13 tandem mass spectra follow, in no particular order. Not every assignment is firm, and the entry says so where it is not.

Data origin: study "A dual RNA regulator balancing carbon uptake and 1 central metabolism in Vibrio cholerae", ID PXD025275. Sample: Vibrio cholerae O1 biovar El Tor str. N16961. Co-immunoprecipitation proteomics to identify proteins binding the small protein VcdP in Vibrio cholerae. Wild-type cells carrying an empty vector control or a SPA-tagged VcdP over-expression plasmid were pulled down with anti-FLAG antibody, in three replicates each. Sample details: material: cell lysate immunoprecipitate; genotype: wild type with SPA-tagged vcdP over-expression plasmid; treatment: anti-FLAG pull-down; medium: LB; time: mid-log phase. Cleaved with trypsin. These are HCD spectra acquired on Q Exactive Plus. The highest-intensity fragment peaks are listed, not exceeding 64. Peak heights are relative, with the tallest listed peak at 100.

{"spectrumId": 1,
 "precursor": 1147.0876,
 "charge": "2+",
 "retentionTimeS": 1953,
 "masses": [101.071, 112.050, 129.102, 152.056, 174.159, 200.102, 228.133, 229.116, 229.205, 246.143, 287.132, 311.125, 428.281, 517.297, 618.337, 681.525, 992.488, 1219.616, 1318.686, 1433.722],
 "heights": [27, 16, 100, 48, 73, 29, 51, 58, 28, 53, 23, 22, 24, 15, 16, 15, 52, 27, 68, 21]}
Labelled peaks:
101.071	immonium Q
200.102	internal-AQ
228.133	y2-H2O
229.116	y2-NH3
246.143	y2
287.132	internal-SAQ
428.281	b4
517.297	y5
618.337	y6
992.488	b10
1219.616	b13
1318.686	b14
1433.722	b15
Suggested sequence: KVSISTTM[+15.9949]GAGVAVDQNTLSAQV
How sure: fairly high
Lower-ranked matches: none found
Chemical formula: C95H165N27O36S; Share of listed intensity explained: 61%; Backbone bonds with an ion: 8 of 22

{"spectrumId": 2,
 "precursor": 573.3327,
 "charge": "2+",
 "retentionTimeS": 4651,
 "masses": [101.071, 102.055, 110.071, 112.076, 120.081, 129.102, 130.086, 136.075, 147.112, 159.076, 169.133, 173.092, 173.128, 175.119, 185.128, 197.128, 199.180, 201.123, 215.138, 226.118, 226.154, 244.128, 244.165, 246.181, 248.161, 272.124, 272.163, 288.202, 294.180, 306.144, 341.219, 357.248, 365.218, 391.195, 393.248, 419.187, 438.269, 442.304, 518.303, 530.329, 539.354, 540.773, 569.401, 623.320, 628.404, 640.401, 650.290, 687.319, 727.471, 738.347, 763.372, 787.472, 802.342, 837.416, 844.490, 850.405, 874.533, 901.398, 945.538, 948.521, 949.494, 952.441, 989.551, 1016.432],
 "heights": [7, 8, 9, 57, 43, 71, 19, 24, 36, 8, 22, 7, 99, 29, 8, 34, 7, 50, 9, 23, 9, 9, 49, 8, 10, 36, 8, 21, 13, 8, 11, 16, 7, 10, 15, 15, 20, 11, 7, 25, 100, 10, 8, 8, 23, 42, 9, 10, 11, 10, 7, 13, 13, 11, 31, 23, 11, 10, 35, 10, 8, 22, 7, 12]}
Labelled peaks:
120.081	immonium F
129.102	y1-H2O
130.086	y1-NH3
147.112	y1
173.128	a2
201.123	b2
246.181	y2
294.180	internal-PPV
306.144	internal-TGF
393.248	internal-PPVV
442.304	y4
539.354	y5
640.401	y6
787.472	y7
844.490	y8
945.538	y9
Suggested sequence: SLTGFTPPVVK
How sure: high
Lower-ranked matches: none found
Chemical formula: C54H88N12O15; Share of listed intensity explained: 45%; Backbone bonds with an ion: 8 of 10

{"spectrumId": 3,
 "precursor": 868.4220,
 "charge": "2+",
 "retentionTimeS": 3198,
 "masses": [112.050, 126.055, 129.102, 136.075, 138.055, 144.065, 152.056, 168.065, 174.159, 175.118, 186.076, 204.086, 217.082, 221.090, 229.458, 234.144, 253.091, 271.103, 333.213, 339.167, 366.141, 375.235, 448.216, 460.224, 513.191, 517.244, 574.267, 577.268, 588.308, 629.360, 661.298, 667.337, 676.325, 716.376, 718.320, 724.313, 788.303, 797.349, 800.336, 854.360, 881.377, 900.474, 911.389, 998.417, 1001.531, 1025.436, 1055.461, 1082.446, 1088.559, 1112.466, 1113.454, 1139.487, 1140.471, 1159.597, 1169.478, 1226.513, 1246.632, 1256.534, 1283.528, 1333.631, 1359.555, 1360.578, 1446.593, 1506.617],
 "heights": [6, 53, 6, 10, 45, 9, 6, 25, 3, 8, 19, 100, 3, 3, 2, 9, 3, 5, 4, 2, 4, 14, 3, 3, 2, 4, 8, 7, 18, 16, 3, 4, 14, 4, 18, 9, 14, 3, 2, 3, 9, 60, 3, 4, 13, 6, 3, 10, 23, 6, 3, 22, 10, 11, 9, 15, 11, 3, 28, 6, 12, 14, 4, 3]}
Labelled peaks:
129.102	y1-H2O
234.144	y2
333.213	y3
629.360	y6
667.337	y14²⁺
900.474	y9
1001.531	y10
1088.559	y11
1159.597	y12
1246.632	y13
Suggested sequence: VSESSSASTPSSPAQVSK
How sure: high
Lower-ranked matches: none found
Chemical formula: C70H118N20O31; Share of listed intensity explained: 21%; Backbone bonds with an ion: 9 of 17

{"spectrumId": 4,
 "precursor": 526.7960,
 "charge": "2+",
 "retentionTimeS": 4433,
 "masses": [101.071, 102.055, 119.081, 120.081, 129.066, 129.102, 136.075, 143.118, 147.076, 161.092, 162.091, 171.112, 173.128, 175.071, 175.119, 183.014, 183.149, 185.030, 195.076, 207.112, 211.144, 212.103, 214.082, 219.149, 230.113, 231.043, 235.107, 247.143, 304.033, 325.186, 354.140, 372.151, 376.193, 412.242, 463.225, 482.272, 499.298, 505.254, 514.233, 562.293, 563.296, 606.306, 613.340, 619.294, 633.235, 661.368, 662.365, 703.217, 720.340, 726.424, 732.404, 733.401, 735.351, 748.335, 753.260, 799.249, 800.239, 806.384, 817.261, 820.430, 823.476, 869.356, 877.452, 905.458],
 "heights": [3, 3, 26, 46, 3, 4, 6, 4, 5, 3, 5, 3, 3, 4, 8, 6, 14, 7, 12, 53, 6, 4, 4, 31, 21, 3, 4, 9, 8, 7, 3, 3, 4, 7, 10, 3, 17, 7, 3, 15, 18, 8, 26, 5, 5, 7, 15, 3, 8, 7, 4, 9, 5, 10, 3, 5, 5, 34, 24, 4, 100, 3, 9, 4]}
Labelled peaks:
101.071	immonium Q
175.119	y1
212.103	b2-H2O
230.113	b2
325.186	internal-PIN
412.242	y7²⁺
482.272	y4-NH3
499.298	y4
613.340	y5
726.424	y6
732.404	b7-H2O
823.476	y7
Suggested sequence: TQPINPVQR
How sure: low
Lower-ranked matches: TQPLNPVQR (low)

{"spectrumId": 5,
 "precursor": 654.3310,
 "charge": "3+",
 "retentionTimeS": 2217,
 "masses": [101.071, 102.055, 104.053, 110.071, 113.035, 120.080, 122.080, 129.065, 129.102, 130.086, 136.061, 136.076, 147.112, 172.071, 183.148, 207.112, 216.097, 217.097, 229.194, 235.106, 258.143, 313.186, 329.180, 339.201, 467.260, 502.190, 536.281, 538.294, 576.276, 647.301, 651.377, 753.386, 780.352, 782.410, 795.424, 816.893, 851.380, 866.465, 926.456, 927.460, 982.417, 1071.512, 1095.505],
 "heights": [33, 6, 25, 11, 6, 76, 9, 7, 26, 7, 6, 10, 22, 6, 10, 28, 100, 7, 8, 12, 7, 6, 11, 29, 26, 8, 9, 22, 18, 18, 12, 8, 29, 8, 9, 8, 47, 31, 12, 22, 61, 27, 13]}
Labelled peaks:
101.071	immonium Q
102.055	immonium E
104.053	immonium M
120.080	immonium F
129.102	y1-H2O
130.086	y1-NH3
147.112	y1
216.097	b2
258.143	y2-NH3
313.186	internal-QAI
329.180	b3
339.201	internal-PLQ
467.260	internal-PLQQ
536.281	y4
538.294	internal-PLQQA
647.301	y5-H2O
651.377	internal-PLQQAI
780.352	y6
795.424	b7
816.893	y14²⁺
851.380	y7
866.465	b8
982.417	y8
1095.505	y9
Suggested sequence: TNIPLQQAIMADENFQK
How sure: high
Lower-ranked matches: none found
Chemical formula: C85H137N23O28S; Share of listed intensity explained: 74%; Backbone bonds with an ion: 9 of 16

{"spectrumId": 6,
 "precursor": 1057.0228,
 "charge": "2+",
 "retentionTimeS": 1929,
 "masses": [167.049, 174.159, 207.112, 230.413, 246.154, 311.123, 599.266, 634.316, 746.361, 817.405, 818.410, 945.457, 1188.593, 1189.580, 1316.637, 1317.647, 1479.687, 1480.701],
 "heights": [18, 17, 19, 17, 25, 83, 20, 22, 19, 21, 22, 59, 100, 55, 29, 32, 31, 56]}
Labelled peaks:
207.112	a2
246.154	y2
634.316	b6
746.361	y7
817.405	y8
945.457	y9
1188.593	y12
1316.637	y13
1317.647	y13 M+1
1479.687	y14
Suggested sequence: SFTANLYQGSVQASAQVDAR
How sure: fairly high
Lower-ranked matches: none found
Chemical formula: C90H141N27O32; Share of listed intensity explained: 55%; Backbone bonds with an ion: 7 of 19

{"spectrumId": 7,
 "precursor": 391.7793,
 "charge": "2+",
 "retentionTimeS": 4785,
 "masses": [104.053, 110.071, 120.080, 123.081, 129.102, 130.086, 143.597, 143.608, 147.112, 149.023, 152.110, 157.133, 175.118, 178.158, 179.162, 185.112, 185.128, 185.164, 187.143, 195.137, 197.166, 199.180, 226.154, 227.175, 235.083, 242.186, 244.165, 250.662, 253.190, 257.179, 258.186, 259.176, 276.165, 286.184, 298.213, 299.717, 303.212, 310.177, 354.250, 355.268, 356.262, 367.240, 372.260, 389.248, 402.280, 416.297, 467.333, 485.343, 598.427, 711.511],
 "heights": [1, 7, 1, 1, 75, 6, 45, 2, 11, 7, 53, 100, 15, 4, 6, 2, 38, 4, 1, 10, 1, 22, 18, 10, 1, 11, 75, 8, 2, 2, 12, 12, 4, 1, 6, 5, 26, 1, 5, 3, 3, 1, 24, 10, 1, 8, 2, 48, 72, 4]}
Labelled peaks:
129.102	y1-H2O
130.086	y1-NH3
147.112	y1
157.133	a2
185.128	b2
199.180	internal-LI-CO
226.154	y2-H2O
227.175	internal-LI
242.186	internal-LK
244.165	y2
298.213	b3
299.717	y5²⁺
354.250	y3-H2O
355.268	internal-ILK
356.262	y6²⁺
372.260	y3
467.333	y4-H2O
485.343	y4
598.427	y5
711.511	y6
Suggested sequence: ALILKPK
How sure: high
Lower-ranked matches: none found
Chemical formula: C38H71N9O8; Share of listed intensity explained: 68%; Backbone bonds with an ion: 6 of 6

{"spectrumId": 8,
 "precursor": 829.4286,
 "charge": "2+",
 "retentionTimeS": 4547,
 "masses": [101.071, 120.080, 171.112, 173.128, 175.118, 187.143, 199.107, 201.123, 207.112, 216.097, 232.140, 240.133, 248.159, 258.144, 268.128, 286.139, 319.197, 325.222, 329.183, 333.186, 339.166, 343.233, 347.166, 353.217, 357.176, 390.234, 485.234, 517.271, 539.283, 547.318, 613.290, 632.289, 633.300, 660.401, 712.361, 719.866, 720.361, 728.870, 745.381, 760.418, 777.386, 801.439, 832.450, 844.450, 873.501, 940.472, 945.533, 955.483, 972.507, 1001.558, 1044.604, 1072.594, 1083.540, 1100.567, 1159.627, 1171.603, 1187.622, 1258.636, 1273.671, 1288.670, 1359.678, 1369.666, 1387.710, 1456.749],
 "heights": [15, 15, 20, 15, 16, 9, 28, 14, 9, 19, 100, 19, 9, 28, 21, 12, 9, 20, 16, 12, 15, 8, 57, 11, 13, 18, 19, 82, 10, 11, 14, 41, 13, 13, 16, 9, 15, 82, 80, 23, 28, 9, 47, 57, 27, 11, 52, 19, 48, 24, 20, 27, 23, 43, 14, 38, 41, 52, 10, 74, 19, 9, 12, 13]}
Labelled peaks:
101.071	immonium Q
175.118	y1
333.186	y3
547.318	y5
660.401	y6
832.450	y8
945.533	y9
1044.604	y10
1159.627	y11
1273.671	y12
1387.710	y13
Suggested sequence: AAQNNDVLGDITIASR
How sure: fairly high
Lower-ranked matches: none found
Chemical formula: C68H116N22O26; Share of listed intensity explained: 13%; Backbone bonds with an ion: 10 of 15

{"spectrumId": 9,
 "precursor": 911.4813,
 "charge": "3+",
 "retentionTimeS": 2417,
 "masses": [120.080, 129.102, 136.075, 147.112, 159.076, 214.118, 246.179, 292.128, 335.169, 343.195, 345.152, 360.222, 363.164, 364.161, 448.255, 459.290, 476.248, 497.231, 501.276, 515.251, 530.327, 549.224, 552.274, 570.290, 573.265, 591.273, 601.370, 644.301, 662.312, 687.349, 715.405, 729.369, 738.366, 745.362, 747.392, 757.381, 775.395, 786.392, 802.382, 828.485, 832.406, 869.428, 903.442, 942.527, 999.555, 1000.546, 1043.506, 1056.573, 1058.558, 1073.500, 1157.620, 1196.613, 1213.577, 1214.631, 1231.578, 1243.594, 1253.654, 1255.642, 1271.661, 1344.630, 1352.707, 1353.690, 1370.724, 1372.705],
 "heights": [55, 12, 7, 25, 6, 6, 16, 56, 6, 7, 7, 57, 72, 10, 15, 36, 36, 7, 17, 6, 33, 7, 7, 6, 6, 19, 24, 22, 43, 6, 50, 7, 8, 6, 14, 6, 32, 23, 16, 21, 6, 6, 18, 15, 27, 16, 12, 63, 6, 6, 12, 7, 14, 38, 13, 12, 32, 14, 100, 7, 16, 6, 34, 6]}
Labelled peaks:
120.080	immonium F
129.102	y1-H2O
147.112	y1
159.076	internal-AS
214.118	internal-VN
246.179	y2
292.128	b3
335.169	a4
343.195	y3-NH3
345.152	b4-H2O
360.222	y3
363.164	b4
448.255	a5
459.290	y4
476.248	b5
530.327	y5
573.265	b6-H2O
591.273	b6
601.370	y6
644.301	b7-H2O
662.312	b7
715.405	y7
757.381	b8-H2O
775.395	b8
828.485	y8
832.406	b9
903.442	b10
942.527	y9
999.555	y10
1043.506	b12-H2O
1056.573	y11
1157.620	y12
1214.631	y13
1231.578	b14-H2O
1253.654	y14-H2O
1271.661	y14
1352.707	y15-H2O
1353.690	y15-NH3
1370.724	y15
Suggested sequence: SGFAIDAIGASASTLVGGTGGNLNAAVNVK
How sure: high
Lower-ranked matches: none found
Chemical formula: C117H194N34O41; Share of listed intensity explained: 82%; Backbone bonds with an ion: 23 of 29

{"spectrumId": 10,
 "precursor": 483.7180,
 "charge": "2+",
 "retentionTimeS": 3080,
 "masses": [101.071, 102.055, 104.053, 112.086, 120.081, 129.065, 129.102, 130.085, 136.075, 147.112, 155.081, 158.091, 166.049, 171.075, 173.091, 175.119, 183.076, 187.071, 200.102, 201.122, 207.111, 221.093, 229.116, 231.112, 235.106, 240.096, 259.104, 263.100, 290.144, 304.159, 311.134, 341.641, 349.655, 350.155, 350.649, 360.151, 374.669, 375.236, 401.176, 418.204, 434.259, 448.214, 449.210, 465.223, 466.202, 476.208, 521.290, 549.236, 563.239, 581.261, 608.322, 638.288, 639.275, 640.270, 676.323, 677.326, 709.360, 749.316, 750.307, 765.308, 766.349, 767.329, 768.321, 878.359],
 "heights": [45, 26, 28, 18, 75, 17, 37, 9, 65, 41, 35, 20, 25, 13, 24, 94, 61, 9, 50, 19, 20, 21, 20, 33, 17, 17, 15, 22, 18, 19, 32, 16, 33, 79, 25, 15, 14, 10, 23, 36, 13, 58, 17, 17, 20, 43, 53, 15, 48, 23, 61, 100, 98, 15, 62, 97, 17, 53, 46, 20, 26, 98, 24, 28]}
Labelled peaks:
101.071	immonium Q
102.055	a1
112.086	immonium R-NH3
136.075	immonium Y
158.091	y1-NH3
173.091	a2
175.119	y1
183.076	b2-H2O
304.159	y2
311.134	b3-H2O
374.669	y6-H2O²⁺
401.176	y3-NH3
418.204	y3
549.236	b5
581.261	y4
638.288	y5
749.316	y6-NH3
766.349	y6
Suggested sequence: EAQGYNER
How sure: high
Lower-ranked matches: none found
Chemical formula: C39H59N13O16; Share of listed intensity explained: 31%; Backbone bonds with an ion: 6 of 7

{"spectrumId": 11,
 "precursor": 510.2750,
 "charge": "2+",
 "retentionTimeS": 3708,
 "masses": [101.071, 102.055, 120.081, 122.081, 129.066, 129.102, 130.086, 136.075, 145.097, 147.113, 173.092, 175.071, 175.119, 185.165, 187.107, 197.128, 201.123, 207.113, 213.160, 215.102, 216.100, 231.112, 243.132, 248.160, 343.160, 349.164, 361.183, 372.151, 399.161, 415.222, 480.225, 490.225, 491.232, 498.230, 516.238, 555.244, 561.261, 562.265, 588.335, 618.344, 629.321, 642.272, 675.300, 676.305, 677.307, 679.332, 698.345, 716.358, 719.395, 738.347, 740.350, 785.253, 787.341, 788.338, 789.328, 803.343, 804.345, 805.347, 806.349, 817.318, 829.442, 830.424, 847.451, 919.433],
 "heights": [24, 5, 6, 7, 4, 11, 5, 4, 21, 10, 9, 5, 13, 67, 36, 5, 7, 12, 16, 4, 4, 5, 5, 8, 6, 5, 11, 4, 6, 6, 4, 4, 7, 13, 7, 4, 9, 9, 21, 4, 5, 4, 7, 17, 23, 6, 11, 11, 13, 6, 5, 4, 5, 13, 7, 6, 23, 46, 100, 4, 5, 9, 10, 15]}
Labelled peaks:
101.071	immonium Q
102.055	immonium E
129.102	y1-H2O
130.086	y1-NH3
145.097	a2
147.113	y1
173.092	b2
248.160	y2
415.222	y7-H2O²⁺
618.344	y5
642.272	b6-NH3
719.395	y6
829.442	y7-H2O
830.424	y7-NH3
847.451	y7
Suggested sequence: TAQTQELTK
How sure: fairly high
Lower-ranked matches: none found
Chemical formula: C42H74N12O17; Share of listed intensity explained: 19%; Backbone bonds with an ion: 5 of 8

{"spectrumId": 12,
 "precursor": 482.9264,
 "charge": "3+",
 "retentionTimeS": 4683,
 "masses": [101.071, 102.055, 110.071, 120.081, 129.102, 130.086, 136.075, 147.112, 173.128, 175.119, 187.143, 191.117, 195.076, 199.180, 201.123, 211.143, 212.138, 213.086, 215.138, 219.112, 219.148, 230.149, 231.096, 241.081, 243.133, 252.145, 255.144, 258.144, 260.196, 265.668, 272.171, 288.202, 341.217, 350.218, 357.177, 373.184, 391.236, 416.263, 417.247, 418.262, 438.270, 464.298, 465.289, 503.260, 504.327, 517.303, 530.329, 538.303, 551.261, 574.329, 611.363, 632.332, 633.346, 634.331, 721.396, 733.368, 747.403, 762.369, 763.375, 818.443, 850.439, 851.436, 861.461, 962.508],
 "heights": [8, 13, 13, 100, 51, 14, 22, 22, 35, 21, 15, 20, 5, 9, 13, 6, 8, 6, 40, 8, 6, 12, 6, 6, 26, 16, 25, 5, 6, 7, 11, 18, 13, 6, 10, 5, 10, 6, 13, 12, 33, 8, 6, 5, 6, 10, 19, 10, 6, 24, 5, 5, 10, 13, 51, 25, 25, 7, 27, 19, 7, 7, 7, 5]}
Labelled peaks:
101.071	immonium Q
102.055	a1
129.102	y1-H2O
130.086	y1-NH3
147.112	y1
231.096	a2
241.081	b2-H2O
258.144	y2-NH3
517.303	y4
538.303	y9²⁺
632.332	y5
733.368	y6
861.461	y7
962.508	y8
Suggested sequence: EELLTKTDELQK
How sure: fairly high
Lower-ranked matches: none found
Chemical formula: C62H107N15O24; Share of listed intensity explained: 19%; Backbone bonds with an ion: 7 of 11

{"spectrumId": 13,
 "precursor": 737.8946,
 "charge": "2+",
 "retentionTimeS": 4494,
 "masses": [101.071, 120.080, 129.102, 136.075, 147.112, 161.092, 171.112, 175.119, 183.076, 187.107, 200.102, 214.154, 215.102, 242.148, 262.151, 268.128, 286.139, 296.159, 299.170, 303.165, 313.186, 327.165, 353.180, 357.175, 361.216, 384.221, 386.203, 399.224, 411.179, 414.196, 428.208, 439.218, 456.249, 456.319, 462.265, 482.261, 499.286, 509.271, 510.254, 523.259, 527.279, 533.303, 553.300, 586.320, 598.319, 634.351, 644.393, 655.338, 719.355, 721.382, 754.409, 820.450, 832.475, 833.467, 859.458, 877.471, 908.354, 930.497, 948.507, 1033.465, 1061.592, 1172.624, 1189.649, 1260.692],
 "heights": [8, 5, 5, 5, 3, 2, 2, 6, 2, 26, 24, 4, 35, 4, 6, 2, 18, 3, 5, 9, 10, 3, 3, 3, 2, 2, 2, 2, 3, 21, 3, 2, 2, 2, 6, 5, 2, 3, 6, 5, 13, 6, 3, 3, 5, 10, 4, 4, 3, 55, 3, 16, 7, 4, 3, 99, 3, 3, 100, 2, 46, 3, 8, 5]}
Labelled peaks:
101.071	immonium Q
171.112	internal-VA
175.119	y1
187.107	a2
200.102	internal-AQ
214.154	internal-QL-CO
215.102	b2
242.148	internal-QL
262.151	y2
268.128	b3-H2O
286.139	b3
299.170	internal-VAQ
313.186	internal-AQL
361.216	y3
384.221	internal-AQLA
386.203	a4
414.196	b4
462.265	y4
499.286	a5
509.271	b5-H2O
510.254	b5-NH3
527.279	b5
533.303	y5
586.320	y12-H2O²⁺
598.319	b6
634.351	y6
655.338	b7
721.382	y7
754.409	b8
820.450	y8
859.458	y9-H2O
877.471	y9
930.497	y10-H2O
948.507	y10
1061.592	y11
1172.624	y12-NH3
1189.649	y12
1260.692	y13
Suggested sequence: DVAQLAGVSTATVSR
How sure: high
Lower-ranked matches: none found
Chemical formula: C61H107N19O23; Share of listed intensity explained: 86%; Backbone bonds with an ion: 13 of 14